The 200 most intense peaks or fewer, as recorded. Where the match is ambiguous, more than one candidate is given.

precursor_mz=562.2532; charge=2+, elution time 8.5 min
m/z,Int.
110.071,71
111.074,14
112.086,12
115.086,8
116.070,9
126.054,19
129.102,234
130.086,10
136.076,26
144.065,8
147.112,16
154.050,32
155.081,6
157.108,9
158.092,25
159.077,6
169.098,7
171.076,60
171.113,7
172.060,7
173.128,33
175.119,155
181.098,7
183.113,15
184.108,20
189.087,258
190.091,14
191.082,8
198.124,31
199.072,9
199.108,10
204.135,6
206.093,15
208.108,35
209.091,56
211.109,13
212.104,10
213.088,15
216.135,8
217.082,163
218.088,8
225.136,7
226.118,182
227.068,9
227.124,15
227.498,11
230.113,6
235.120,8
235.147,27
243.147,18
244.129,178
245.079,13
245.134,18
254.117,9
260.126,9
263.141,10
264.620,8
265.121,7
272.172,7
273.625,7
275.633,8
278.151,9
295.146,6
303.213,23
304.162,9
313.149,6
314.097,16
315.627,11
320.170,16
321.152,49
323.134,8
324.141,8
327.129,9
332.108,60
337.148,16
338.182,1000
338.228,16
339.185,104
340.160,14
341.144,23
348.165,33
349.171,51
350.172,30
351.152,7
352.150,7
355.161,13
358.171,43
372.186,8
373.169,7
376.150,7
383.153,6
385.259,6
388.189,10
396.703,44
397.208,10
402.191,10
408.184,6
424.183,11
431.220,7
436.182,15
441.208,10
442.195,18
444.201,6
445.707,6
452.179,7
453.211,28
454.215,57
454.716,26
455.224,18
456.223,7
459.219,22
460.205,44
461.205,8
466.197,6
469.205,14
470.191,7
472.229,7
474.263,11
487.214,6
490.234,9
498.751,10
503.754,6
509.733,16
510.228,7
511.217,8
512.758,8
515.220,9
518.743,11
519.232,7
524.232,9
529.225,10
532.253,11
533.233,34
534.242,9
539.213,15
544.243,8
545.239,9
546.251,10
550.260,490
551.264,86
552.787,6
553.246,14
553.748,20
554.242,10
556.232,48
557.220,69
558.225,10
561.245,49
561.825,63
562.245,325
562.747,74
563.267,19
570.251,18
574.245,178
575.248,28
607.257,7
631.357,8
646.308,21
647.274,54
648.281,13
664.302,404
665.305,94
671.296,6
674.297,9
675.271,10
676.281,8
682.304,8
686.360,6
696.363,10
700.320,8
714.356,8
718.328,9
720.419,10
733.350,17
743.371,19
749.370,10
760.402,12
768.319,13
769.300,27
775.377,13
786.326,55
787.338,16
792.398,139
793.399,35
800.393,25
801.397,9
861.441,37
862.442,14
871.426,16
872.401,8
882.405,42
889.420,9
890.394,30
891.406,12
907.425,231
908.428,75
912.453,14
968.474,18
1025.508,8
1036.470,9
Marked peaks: y1 = 175.119, y2 = 338.182, y3 = 453.211, y4 = 550.260, y4^2 = 275.633, y5 = 664.302, y6 = 792.398, y6^2 = 396.703, y7 = 907.425, y7^2 = 454.215, y8 = 1036.470, y8^2 = 518.743, b2 = 217.082, b3 = 332.108, b4 = 460.205, b5 = 574.245, b6 = 671.296, b7 = 786.326, y1-H2O = 157.108, y1-NH3 = 158.092, y2-H2O = 320.170, y2-NH3 = 321.152, y3-NH3 = 436.182, y4-H2O = 532.253, y4-NH3 = 533.233, y5-NH3 = 647.274, y5-NH3^2 = 324.141, y6-NH3 = 775.377, y6-NH3^2 = 388.189, y7-H2O = 889.420, y7-NH3 = 890.394, y7-NH3^2 = 445.707, y8-H2O^2 = 509.733, y8-NH3^2 = 510.228, b2-H2O = 199.072, b3-H2O = 314.097, b4-H2O = 442.195, b5-H2O = 556.232, b5-NH3 = 557.220, b7-H2O = 768.319, b7-NH3 = 769.300, b8-H2O^2 = 466.197, a2 = 189.087, a5 = 546.251, precursor-H2O^2 = 553.246, internal NP-CO = 184.108, internal NP = 212.104, internal PD = 213.088, internal DK-CO = 216.135, internal DK = 244.129, internal NPD = 327.129, internal EDK-H2O = 355.161, internal DKN = 358.171, internal EDK = 373.169, internal PDY = 376.150, internal DKNP = 455.224, internal EDKN = 487.214, imm R-NH3 = 112.086, imm Y = 136.076, a2 iso1 = 190.091, internal DK iso1 = 245.134, y2 iso1 = 339.185, y6^2 iso1 = 397.208, y7^2 iso1 = 454.716, internal DKNP iso1 = 456.223, b4 iso1 = 461.205, y4 iso1 = 551.264, b5-NH3 iso1 = 558.225, b5 iso1 = 575.248, y5-NH3 iso1 = 648.281, y5 iso1 = 665.305, y6 iso1 = 793.399, y7-NH3 iso1 = 891.406, y7 iso1 = 908.428
Top hit: SEDKNPDYR
Probability: 0.99
Modified residues: none
Theoretical neutral mass: 1122.4942 Da
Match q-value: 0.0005
Protein match: Junction plakoglobin (JUP, Q8SPJ1)
Position in protein: 653-661

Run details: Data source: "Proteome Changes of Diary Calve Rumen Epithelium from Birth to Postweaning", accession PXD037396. Source species: Bos taurus. Conditions of this sample: strain: Holstein; material: rumen epithelium. Protease: trypsin. Fragmentation was carried out by HCD, with Q Exactive HF as the instrument.